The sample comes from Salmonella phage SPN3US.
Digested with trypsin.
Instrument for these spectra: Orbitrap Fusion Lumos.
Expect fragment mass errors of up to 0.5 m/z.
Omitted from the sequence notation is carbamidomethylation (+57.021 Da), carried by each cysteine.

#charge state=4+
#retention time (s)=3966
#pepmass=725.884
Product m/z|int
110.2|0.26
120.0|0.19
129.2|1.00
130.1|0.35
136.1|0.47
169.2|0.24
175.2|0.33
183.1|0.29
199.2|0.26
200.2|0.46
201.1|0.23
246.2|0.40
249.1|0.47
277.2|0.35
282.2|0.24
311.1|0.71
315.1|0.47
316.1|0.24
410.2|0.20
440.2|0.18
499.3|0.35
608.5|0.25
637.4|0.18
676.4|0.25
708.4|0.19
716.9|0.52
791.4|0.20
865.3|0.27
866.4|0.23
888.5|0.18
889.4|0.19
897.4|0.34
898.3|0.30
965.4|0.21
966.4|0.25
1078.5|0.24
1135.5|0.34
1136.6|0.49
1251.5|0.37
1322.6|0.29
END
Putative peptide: (-17.03)-QAQVVM(+15.99)HDQAPALIIAHSTVYEPVRK (fairly high, 90%)
Monoisotopic mass: 2899.5014 Da
Explained intensity: 36%
Precursor neutral mass: 2899.507 Da
Peak assignments: [(499.3, "y4"), (791.4, "y6"), (1078.5, "y9"), (897.4, "y16++"), (183.1, "b2"), (311.1, "b3"), (410.2, "b4"), (637.4, "b18+++"), (129.2, "y1-H2O"), (888.5, "y16-H2O++"), (608.5, "y10++ or b17+++"), (110.2, "immonium H"), (136.1, "immonium Y")]